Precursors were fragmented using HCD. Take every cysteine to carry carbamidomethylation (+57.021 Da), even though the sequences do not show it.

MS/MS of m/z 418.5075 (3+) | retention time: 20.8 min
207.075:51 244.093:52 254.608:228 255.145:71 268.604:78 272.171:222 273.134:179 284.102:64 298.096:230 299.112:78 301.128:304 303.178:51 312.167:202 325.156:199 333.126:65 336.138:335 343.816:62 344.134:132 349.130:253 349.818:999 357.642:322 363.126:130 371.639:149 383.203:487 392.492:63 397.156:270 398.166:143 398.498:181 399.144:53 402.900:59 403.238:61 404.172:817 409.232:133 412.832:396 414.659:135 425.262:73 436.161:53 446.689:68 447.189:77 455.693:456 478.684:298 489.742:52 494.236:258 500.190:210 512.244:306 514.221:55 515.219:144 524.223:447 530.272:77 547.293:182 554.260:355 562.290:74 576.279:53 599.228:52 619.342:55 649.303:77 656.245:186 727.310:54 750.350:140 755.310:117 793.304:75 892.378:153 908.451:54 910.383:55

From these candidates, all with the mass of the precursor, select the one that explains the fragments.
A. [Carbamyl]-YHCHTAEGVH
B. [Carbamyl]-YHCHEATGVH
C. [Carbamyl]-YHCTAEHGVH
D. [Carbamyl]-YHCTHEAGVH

The answer is D. Tally of matched b and y ions: 11 for A, 9 for B, 11 for C and 15 for D.

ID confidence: almost certain, 99%
Matched peaks: 255.145 y2 +VH; 312.167 y3 +G; 383.203 y4 +A; 512.244 y5 +E; 649.303 y6 +H; 325.156 y6^2+; 750.350 y7 +T; 910.383 y8 +C; 455.693 y8^2+; 524.223 y9^2+ +H; 349.818 y9^3+; 207.075 b1 +[Carbamyl]-Y; 344.134 b2 +H; 371.639 b5^2+ +CTH; 436.161 b6^2+ +E; 500.190 b8^2+ +AG; 494.236 y5-H2O; 892.378 y8-H2O; 446.689 y8-H2O^2+; 515.219 y9-H2O^2+; 412.832 p-NH3^3+; 399.144 internal-HCT; 447.189 y8-H2O^2+ isotope